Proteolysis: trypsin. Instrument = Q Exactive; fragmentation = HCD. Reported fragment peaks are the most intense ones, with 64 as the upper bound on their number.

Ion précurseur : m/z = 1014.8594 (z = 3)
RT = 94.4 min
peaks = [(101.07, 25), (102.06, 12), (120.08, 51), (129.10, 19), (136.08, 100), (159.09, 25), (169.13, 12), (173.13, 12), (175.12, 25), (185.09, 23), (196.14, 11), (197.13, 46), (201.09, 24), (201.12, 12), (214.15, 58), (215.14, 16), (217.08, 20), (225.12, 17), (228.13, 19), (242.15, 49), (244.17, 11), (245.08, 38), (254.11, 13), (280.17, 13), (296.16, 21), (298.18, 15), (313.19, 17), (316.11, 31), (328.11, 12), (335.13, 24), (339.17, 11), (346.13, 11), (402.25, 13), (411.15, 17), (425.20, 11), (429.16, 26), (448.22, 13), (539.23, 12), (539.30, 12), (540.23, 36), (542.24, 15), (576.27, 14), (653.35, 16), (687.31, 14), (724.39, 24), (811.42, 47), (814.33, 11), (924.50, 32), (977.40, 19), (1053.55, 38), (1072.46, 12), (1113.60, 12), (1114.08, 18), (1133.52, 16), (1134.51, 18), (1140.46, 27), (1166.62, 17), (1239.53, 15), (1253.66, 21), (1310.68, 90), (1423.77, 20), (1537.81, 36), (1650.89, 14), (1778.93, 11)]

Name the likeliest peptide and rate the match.
#1 QLAEDFLGNYIQINIGSLELSANHNIR	0.99

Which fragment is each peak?
175.12,y1
402.25,y3
539.30,y4
653.35,y5
724.39,y6
811.42,y7
924.50,y8
1053.55,y9
1166.62,y10
1253.66,y11
1310.68,y12
1423.77,y13
1537.81,y14
1650.89,y15
1778.93,y16
242.15,b2
313.19,b3
225.12,b2-NH3
296.16,b3-NH3
425.20,b4-NH3
540.23,b5-NH3
687.31,b6-NH3
1133.52,b10-H2O
1134.51,b10-NH3
101.07,a1
214.15,a2
173.13,internal SL-CO
201.09,internal AE
201.12,internal SL
217.08,internal ED-CO
228.13,internal IN
245.08,internal ED
316.11,internal AED
335.13,internal GNY
448.22,internal LGNY
102.06,immonium E
120.08,immonium F
136.08,immonium Y

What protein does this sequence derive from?
ATP-dependent RNA helicase p62 (Rm62, P19109), residues 475 to 501; it is shared, with other genes numbering 1.